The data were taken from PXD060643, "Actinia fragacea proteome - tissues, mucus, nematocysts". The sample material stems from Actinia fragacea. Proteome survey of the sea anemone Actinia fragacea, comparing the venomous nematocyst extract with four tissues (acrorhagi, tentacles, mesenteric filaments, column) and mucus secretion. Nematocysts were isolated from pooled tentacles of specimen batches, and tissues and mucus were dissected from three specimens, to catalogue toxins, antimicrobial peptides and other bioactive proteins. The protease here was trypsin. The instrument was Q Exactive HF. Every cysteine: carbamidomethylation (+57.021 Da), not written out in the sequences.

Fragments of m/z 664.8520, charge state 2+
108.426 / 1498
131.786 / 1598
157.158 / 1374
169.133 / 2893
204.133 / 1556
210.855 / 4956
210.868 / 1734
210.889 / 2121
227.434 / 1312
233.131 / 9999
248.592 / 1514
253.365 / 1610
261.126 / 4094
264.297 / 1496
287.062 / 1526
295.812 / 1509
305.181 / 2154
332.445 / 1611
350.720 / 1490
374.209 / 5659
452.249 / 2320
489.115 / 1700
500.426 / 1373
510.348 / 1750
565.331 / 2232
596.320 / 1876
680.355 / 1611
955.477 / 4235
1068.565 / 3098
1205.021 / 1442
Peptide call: M[Oxidation]LLFQDIFTGK 99%
Modifications: oxidation on M1
Formula: C62H97N13O17S
Monoisotopic mass: 1327.6846 Da
Bonds covered: 7 of 10
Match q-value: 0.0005
Protein match: Translationally-controlled tumor protein homolog (LOC116291963, A0A6P8HQX1)
Position in protein: 1-11
Observed mass: 1327.689 Da
Residues whose order the peaks leave open: M1-L2, F4-Q5, G10-K11
Explained peaks: a2 233.131, b3 374.209, y8 955.477, b2 261.126, y9 1068.565, y4 452.249, y5 565.331, y3 305.181, y6 680.355, y2 204.133